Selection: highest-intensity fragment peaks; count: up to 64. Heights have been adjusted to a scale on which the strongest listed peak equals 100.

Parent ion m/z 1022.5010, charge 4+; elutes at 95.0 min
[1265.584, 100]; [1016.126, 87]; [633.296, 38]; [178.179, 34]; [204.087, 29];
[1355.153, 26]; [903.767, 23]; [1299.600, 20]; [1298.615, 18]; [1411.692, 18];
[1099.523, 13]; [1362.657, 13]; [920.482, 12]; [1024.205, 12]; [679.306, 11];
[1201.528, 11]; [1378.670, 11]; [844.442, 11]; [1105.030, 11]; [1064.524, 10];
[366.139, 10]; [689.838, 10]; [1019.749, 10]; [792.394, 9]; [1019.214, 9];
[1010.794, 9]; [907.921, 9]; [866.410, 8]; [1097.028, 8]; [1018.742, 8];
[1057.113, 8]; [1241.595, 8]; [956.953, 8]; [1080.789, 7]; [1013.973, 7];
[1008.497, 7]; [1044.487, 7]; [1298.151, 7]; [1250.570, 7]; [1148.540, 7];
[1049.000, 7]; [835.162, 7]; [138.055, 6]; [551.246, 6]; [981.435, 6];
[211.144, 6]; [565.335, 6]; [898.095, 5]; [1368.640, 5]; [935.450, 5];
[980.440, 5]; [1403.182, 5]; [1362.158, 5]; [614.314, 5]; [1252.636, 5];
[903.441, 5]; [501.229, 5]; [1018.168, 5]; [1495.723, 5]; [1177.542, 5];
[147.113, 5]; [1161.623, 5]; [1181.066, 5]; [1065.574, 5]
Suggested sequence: AYSGSQIDILIDQGKDDEFLSN[Deamidated]GQLLPDNFIAAC[Carbamidomethyl]TEK (65%) or AYSGSQIDILIDQ[Deamidated]GKDDEFLSNGQLLPDNFIAAC[Carbamidomethyl]TEK (5%)
Too few site-determining ions to place the modification firmly.
Marked peaks (first sequence): 147.11 = y1; 633.30 = y11++; 679.31 = y6; 689.84 = y12++; 792.39 = y7; 935.45 = b9; 1105.03 = b20++; 1161.62 = b11; 1265.58 = y11; 1298.62 = b24++; 1355.15 = b25++; 1378.67 = y12; 1403.18 = b26-NH3++; 1411.69 = b26++

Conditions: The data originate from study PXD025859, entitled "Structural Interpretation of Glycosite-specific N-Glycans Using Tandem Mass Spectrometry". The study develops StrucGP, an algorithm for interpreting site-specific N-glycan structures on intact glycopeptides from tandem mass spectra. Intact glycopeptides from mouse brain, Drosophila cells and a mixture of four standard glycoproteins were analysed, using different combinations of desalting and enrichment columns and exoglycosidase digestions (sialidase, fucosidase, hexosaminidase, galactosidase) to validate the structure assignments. Sample conditions: organism: Mus musculus; material: brain; treatment: untreated; extract: MAX glycopeptide enrichment. The protease used was trypsin. Spectra were recorded on Orbitrap Fusion Lumos using HCD fragmentation.